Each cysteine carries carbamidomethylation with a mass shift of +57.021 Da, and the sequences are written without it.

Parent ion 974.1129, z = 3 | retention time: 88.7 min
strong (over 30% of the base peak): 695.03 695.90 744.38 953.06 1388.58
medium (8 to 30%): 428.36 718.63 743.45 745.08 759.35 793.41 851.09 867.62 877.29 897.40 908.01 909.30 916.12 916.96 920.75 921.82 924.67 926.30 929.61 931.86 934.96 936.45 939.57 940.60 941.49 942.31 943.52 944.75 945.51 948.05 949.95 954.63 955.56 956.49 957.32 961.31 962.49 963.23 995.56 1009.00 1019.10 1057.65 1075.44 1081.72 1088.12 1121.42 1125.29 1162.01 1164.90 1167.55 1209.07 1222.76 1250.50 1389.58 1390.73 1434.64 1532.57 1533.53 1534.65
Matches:
  (pyro)-QVSVTNDGS(ph)QLGALVPSECGDLSDPALK (35%)
  (pyro)-QVSVT(ph)NDGSQLGALVPSECGDLSDPALK (25%)
  (pyro)-QVS(ph)VTNDGSQLGALVPSECGDLSDPALK (25%)
These differ only in where the modification sits.
Source protein: IQ motif and SEC7 domain-containing protein 1 (Iqsec1, Q8R0S2) | Location: 195-222 | Organism: Mus musculus
Identified fragments (best match):
m/z 428.36: y4
m/z 695.03: y13(2+)
m/z 743.45: y7
m/z 744.38: y14(2+)
m/z 897.40: y9-18
m/z 954.63: b19-98(2+)
m/z 1075.44: y10
m/z 1388.58: y13
m/z 1389.58: y13 M+1
m/z 1434.64: b15-98
m/z 1532.57: b15
m/z 1533.53: b15 M+1

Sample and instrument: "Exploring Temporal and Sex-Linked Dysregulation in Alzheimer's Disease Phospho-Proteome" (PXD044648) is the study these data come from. The sample analysed here came from Mus musculus. Experimental condition: material: hippocampus; time: 9 months of age; extract: TiO2-enriched phosphopeptides. Enzyme: trypsin. Instrument: LTQ Orbitrap Elite, CID. Fragment m/z values are accurate only to about 0.5.